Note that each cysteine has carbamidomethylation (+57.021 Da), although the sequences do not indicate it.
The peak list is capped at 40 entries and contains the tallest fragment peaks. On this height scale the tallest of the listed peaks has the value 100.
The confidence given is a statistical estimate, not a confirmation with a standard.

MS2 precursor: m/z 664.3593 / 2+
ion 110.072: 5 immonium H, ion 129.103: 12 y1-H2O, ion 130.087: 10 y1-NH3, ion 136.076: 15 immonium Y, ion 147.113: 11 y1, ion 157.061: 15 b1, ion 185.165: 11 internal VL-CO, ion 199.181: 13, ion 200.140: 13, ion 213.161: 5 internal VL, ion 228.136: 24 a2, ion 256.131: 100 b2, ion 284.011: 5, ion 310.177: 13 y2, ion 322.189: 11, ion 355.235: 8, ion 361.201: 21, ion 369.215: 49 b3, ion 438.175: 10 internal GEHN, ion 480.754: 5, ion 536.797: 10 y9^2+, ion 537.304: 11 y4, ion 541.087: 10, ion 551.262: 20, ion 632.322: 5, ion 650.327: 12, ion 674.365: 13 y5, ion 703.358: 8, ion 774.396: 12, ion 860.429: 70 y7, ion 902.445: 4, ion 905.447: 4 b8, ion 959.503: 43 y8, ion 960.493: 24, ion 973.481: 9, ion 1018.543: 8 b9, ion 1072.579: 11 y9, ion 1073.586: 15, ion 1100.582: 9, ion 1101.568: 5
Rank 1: (+42.01)-NVLVGEHNIYK
Probability: 99%
Close rivals: -
Mods: acetylation on the N-terminus | Error: +8.2 ppm | Neutral mass: 1326.704 Da

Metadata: The sample material stems from Homo sapiens. The protease here was trypsin. The spectra were recorded with HCD fragmentation.